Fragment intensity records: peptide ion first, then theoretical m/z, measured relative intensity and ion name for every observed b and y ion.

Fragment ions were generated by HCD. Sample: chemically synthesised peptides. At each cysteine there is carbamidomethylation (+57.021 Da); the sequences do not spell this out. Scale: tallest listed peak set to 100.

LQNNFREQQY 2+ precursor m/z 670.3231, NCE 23
1098.496,100 "y8"
579.786,92 "b9++"
242.150,70 "b2"
1030.506,48 "b8"
310.140,29 "y2"
613.781,24 "y9++"
723.342,21 "y5"
984.453,19 "y7"
870.410,17 "y6"
515.757,15 "b8++"
773.405,11 "b6"
902.448,11 "b7"
356.193,9 "b3"
617.304,9 "b5"
182.081,8 "y1"
470.236,7 "b4"
549.752,7 "y8++"
438.198,4 "y3"
1158.565,3 "b9"
567.241,3 "y4"
1226.555,2 "y9"
451.728,2 "b7++"

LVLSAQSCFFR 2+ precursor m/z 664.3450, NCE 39
1002.446,100 "y8"
1115.530,81 "y9"
213.160,73 "b2"
915.414,44 "y7"
716.318,43 "y5"
844.377,34 "y6"
175.119,24 "y1"
629.286,14 "y4"
469.256,10 "y3"
322.187,10 "y2"
1214.599,6 "y10"
326.244,4 "b3"
422.692,1 "y6++"
413.276,1 "b4"

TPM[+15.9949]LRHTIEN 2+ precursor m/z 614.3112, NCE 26
548.284,100 "b9++"
563.787,38 "y9++"
483.763,37 "b8++"
966.519,31 "b8"
427.221,22 "b7++"
515.261,18 "y8++"
262.103,18 "y2"
853.435,13 "b7"
752.387,11 "b6"
882.479,9 "y7"
615.328,9 "b5"
133.061,8 "y1"
769.395,7 "y6"
1029.515,6 "y8"
375.187,6 "y3"
613.294,6 "y5"
199.108,4 "b2"
1095.562,4 "b9"
459.227,3 "b4"
376.697,3 "b6++"